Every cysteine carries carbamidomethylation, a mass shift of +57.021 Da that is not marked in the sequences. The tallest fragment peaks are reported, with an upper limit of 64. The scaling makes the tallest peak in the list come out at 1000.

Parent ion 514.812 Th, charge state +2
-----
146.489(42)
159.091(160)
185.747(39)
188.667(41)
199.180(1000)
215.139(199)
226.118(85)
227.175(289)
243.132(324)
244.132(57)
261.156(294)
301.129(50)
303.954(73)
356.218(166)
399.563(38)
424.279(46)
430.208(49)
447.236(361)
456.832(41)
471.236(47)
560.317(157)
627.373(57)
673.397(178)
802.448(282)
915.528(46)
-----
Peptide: LLELLWNK
Probability: 99%
Chemical formula: C50H81N11O12
Theoretical neutral mass: 1027.6066 Da
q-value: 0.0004
Source protein: COP9 signalosome complex subunit 5 (COPS5, Q92905)
Location: 237-244
Taxon: Homo sapiens
Residues whose order the peaks leave open: N7-K8
Fragment ions:
159.091  imm. W
199.180  a2
215.139  int LE-CO
227.175  b2
243.132  int LE
244.132  y2-NH3
261.156  y2
301.129  int WN
356.218  b3
430.208  y3-NH3
447.236  y3
560.317  y4
673.397  y5
802.448  y6
915.528  y7

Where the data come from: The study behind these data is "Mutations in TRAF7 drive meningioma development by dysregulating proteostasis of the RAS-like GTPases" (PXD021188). The specimen is from Homo sapiens. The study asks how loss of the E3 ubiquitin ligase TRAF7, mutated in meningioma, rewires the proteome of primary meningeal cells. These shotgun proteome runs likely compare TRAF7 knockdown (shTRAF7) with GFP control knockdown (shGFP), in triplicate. Experimental condition: material: primary meningeal cells; extract: tryptic digest, total proteome. Proteolytic enzyme: trypsin. These spectra were measured on Q Exactive HF.